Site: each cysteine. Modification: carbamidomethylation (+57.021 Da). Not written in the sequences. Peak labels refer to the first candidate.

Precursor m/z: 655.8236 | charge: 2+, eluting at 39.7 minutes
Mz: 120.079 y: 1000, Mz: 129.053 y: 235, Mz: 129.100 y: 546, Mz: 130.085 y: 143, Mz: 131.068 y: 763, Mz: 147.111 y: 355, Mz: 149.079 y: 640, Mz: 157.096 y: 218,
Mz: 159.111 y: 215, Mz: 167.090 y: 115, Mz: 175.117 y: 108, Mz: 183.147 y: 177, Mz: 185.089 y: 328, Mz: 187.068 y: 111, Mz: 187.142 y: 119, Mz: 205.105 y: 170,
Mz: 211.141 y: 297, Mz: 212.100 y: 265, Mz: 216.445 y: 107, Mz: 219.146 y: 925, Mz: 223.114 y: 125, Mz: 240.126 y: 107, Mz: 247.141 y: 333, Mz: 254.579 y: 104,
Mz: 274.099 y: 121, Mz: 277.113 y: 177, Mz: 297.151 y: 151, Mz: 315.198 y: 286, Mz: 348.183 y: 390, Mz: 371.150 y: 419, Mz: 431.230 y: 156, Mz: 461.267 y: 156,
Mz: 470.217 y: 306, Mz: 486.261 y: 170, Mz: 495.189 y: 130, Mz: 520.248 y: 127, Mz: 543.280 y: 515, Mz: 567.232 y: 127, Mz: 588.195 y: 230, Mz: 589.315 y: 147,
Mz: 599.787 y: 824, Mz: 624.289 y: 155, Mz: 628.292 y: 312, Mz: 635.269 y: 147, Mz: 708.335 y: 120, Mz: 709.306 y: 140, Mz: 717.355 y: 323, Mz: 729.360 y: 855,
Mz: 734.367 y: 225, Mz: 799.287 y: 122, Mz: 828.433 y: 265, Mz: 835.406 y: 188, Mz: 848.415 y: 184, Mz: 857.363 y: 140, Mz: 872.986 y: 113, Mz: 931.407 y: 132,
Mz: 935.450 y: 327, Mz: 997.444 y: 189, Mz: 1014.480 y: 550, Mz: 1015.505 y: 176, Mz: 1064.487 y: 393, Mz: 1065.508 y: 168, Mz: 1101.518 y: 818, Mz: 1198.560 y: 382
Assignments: immonium F at 120.079 | a2 at 219.146 | y1-H2O at 129.100 | y9 at 1064.487 | y3 at 348.183 | y1 at 147.111 | b2 at 247.141 | y8 at 935.450 | y7 at 848.415 | y4 at 461.267 | y5 at 589.315 | y1-NH3 at 130.085
Sequences that fit:
  VFESMQQLSNK (confidence 0.99)
Mods: none
Bonds covered: 7 of 10
Precursor neutral mass: 1309.633 Da
Order not fixed by the main ion series: V1-F2, M5-Q6, S9-N10
Likely also present: IPSGEVWGGNPAK/2 at m/z 656.34, with b2 at 211.141 | y3 at 315.198 | y5 at 486.261 | y6 at 543.280 | y7 at 729.360 | y10 at 1014.480 | y11 at 1101.518

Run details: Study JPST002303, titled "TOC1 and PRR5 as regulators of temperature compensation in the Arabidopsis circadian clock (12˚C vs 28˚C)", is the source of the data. organism=Arabidopsis thaliana. For digestion, trypsin was used. For these measurements the instrument was Orbitrap Exploris 480 and fragmentation was done by HCD.